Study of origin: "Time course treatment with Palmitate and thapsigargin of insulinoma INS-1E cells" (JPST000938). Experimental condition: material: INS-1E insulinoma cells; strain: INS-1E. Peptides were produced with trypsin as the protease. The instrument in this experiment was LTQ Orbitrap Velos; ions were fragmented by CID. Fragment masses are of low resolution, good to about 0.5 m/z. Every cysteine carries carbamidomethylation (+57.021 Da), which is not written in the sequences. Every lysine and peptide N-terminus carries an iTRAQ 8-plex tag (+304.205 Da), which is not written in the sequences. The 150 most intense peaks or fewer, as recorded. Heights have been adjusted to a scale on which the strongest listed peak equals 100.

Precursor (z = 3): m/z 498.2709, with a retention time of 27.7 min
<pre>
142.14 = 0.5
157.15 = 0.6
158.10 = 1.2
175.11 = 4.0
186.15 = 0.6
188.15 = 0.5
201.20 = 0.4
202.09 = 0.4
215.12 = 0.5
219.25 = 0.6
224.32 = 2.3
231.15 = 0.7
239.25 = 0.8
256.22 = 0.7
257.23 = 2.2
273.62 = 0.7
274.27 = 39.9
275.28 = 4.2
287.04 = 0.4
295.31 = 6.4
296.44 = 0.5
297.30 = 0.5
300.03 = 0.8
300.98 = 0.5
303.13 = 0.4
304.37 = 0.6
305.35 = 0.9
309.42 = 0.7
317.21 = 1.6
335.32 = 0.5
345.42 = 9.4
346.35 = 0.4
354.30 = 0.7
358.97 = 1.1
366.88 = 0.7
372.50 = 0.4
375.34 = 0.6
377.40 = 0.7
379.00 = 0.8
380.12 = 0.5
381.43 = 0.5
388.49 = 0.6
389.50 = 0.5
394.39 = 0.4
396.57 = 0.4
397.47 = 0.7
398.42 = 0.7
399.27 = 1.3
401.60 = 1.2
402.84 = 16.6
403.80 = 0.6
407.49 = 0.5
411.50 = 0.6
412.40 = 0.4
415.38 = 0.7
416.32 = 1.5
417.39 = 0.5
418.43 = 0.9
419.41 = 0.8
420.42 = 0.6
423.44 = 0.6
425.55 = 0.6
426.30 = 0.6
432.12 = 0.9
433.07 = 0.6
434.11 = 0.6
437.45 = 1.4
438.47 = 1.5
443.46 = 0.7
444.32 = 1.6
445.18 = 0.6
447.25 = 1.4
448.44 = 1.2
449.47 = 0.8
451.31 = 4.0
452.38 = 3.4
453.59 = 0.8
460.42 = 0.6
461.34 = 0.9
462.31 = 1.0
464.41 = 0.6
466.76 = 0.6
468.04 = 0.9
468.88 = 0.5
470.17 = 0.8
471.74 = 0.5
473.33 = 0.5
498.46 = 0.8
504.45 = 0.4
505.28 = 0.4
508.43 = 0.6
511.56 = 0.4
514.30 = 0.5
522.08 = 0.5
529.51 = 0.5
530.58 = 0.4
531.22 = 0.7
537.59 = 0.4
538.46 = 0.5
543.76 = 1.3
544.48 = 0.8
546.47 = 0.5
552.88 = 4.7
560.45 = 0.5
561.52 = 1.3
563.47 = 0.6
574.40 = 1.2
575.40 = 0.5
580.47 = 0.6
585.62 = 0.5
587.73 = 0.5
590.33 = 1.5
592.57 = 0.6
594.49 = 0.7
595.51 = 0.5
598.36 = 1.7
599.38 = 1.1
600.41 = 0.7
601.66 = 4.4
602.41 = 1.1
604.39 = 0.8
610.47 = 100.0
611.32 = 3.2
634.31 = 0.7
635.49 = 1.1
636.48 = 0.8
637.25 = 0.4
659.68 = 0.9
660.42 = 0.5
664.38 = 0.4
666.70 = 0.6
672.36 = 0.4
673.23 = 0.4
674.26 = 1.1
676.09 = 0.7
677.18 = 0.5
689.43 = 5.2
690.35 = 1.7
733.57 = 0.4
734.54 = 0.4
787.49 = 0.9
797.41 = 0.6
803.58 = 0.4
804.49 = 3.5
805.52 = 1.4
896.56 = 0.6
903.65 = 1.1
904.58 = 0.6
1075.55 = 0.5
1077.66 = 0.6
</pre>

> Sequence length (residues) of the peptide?
Its length is 10 residues.

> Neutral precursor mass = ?
The value is 1491.791 Da, the product of (m/z − 1.00728) and 3.

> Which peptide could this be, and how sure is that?
RLDDVSNDVR (99%)

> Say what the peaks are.
| m/z | ion |
|---|---|
| 175.11 | y1 |
| 274.27 | y2 |
| 552.88 | b7^2+ |
| 610.47 | b8^2+ |
| 257.23 | y2-NH3 |
| 451.31 | y8-H2O^2+ |
| 345.42 | y6^2+ or b3^2+ |
| 402.84 | y7^2+ or b4^2+ |

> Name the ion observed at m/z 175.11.
Ion: y1. m/z: 175.11. Corresponds to the last residue (R), charge 1+.